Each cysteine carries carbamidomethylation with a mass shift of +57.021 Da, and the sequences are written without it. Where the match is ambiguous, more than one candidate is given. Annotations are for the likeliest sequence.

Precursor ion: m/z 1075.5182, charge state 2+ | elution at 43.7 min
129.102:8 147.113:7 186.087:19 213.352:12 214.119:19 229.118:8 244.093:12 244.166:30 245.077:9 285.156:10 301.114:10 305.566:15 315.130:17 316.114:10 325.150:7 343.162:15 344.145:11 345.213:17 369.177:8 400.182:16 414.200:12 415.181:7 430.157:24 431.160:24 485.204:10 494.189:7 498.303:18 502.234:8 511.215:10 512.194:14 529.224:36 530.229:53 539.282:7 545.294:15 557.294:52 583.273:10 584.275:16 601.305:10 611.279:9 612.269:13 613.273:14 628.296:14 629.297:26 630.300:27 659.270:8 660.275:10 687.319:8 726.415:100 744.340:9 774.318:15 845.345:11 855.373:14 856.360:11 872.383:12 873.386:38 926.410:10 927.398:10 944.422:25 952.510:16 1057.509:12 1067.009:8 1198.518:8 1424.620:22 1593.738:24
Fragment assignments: 147.11 is y1, 244.17 is y2, 345.21 is y3, 557.29 is y5, 1198.52 is y11, 1424.62 is y13, 498.30 is b4, 726.42 is b6, 952.51 is b8, 1593.74 is b14, 129.10 is y1-H2O, 539.28 is y5-H2O, 1067.01 is prec-NH3²⁺, 301.11 is internal QGD, 344.15 is internal DLD, 430.16 is internal QGDE
Proposed sequence: RLLDLDPEPQGDEDPDTPK (90%)
Mods: none | Molecular formula: C91H144N24O36 | Precursor mass error: +2.0 ppm | Explained intensity: 34% | Bond coverage: 7 of 18 | Residues whose order the peaks leave open: R1-D4, L5-D6, P7-E8, P9-D14, P15-D16

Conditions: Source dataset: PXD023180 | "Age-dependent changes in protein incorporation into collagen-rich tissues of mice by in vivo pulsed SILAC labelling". The sample analysed here came from Mus musculus. Recorded for this sample: treatment: pulsed SILAC heavy lysine diet. The protease here was trypsin. Spectra were acquired by HCD fragmentation.